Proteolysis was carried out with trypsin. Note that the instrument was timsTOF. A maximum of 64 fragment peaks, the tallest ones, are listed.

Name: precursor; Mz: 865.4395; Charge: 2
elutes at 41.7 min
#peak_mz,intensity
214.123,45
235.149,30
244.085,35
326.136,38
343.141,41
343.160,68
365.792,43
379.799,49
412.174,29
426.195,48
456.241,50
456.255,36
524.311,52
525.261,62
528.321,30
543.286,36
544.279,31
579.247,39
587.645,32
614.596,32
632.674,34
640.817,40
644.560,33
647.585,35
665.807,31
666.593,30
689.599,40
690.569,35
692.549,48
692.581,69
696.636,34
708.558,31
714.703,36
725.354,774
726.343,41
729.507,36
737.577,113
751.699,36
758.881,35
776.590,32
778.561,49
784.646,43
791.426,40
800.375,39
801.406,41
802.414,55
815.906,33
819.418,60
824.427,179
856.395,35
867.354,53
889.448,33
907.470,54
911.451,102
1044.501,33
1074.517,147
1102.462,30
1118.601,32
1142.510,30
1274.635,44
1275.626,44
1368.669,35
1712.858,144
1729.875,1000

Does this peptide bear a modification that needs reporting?
The answer is no.

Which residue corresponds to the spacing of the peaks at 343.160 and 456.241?
Subtraction gives 113.081, which matches the residue mass of leucine or isoleucine (L/I) (113.084).

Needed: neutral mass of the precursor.
M = (m/z − 1.00728) × 2 = 1728.864 Da.

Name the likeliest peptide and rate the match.
VNELSLYSVPEHQSK
Probability correct: 99%

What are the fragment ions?
ion	m/z
b2+	214.123
b3-NH3+	326.136
b3+	343.160
b4+	456.241
b5-H2O+	525.261
b5+	543.286
int PEHQS	579.247
y6+	725.354
y13++	758.881
a7+	791.426
b7-H2O+	801.406
y14++	815.906
b7+	819.418
y7+	824.427
y8+	911.451
y9+	1074.517
y11+	1274.635
b12+	1368.669
precursor+	1729.875